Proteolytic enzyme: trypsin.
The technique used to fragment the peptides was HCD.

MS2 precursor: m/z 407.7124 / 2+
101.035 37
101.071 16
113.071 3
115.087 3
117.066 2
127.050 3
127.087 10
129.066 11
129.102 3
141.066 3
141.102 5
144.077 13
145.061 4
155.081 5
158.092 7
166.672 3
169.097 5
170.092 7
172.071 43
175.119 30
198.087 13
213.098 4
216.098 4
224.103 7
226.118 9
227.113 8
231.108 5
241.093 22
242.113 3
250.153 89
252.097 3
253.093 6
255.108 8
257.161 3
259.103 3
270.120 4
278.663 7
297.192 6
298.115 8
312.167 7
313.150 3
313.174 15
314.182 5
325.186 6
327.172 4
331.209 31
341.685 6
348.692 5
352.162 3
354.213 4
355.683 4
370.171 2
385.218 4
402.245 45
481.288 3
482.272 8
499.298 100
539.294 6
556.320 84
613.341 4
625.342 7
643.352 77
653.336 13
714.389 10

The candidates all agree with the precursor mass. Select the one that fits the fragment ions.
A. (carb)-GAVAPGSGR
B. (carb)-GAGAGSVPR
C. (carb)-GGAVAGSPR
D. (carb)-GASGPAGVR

(carb)-GASGPAGVR, candidate D. b and y ions with a match: 5 for A, 5 for B, 3 for C and 12 for D.

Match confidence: secure
Assigned peaks: b1 (101.04), int(AG-CO) (101.07), int(SG-CO) (117.07), int(SG-H2O) (127.05), int(GP-CO) (127.09), int(AG) (129.07), int(PA-CO) (141.10), a2 (144.08), int(SG) (145.06), int(GP) (155.08), y1-NH3 (158.09), int(PA) (169.10), b2 (172.07), y1 (175.12), int(ASG-H2O) (198.09), int(ASG) (216.10), int(SGP-H2O) (224.10), int(GPA) (226.12), a3 (231.11), b3-H2O (241.09), int(SGP) (242.11), y5^2+ (250.15), y2-NH3 (257.16), b3 (259.10), y6^2+ (278.66), b4-H2O (298.12), int(ASGP) (313.15), y7-H2O^2+ (313.17), y3-NH3 (314.18), int(PAGV) (325.19), y3 (331.21), y8-H2O^2+ (348.69), y4-NH3 (385.22), y4 (402.25), y5-NH3 (482.27), y5 (499.30), y6-NH3 (539.29), y6 (556.32), y7-H2O (625.34), y7 (643.35), y8 (714.39)